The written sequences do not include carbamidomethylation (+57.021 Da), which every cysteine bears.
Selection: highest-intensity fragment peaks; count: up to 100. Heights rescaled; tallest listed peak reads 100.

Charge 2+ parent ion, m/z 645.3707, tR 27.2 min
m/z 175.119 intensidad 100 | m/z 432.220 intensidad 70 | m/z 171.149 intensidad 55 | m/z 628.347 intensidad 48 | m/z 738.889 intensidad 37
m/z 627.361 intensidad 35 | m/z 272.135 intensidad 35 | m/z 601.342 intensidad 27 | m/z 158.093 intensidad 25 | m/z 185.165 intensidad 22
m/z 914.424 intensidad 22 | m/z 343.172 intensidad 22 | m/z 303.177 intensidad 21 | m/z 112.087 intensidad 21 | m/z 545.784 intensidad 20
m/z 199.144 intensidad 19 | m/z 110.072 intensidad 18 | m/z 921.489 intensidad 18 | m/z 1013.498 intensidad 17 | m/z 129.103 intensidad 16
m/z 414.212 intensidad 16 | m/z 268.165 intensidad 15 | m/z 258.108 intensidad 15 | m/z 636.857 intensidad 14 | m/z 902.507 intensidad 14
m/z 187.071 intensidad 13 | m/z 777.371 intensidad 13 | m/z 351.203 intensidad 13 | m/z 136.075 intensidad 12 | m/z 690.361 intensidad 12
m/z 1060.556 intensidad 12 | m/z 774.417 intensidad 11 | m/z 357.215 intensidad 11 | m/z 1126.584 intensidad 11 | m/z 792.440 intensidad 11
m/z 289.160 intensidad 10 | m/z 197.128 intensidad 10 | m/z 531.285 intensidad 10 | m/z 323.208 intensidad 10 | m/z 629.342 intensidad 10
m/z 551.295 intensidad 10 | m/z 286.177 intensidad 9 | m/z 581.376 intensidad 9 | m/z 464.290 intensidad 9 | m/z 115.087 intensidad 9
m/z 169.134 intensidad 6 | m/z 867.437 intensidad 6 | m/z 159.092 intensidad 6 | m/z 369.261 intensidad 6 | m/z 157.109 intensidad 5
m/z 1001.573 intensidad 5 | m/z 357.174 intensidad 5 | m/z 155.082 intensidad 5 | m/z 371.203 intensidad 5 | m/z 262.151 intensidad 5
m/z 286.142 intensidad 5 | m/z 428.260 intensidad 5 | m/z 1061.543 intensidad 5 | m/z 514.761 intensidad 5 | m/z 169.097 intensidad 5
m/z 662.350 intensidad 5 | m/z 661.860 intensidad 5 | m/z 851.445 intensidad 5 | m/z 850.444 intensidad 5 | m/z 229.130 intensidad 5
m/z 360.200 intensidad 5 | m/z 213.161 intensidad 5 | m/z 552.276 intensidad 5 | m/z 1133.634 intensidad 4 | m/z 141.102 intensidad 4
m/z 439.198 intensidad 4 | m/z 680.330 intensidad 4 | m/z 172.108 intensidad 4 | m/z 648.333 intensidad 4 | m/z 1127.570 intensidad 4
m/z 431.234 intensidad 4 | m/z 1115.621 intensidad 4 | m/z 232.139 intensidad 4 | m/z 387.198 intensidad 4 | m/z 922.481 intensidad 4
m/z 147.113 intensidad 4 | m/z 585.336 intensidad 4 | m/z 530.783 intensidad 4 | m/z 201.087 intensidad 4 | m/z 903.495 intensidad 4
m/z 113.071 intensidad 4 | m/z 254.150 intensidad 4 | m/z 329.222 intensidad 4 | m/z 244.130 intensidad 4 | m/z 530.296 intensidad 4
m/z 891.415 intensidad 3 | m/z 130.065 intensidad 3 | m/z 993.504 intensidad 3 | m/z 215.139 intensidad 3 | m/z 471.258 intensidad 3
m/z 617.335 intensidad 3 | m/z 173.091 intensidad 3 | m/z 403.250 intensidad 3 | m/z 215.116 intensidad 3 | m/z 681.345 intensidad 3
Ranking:
- VIREQLYVGGR (prob. 99%)
Intensity explained: 31%
Bond coverage: 8 of 10
From protein: Aldehyde dehydrogenase (FRAAL4196, Q0RI34)
Position in protein: 2-12
Organism: Frankia alni
Neutral mass: 1288.727 Da
Assigned peaks:
y_1	175.119
y_2	232.139
y_3	289.160
y_5	551.295
y_7	792.440
y_8	921.489
b_2	213.161
b_3	369.261
b_7	902.507
b_8	1001.573
b_10	1115.621
y_1-H2O	157.109
y_1-NH3	158.093
y_2-NH3	215.116
y_3-NH3	272.135
y_4-NH3	371.203
y_9-NH3	1060.556
y_9-H2O^2+	530.296
y_9-NH3^2+	530.783
a_2	185.165
precursor-NH3^2+	636.857
internal REQ	414.212
immonium R-NH3	112.087
immonium Y	136.075
Probably co-isolated: VVGEAPGPVLVHCAAGKDR (3+, m/z 644.68): b_2 199.144, y_6 617.335, y_7 777.371, y_8 914.424, y_9 1013.498, y_10 1126.584

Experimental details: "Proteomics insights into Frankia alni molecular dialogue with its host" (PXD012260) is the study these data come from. Sample organism: Frankia alni ACN14a. Recorded for this sample: strain: ACN14a. The digestion used trypsin. Instrument of acquisition: Q Exactive.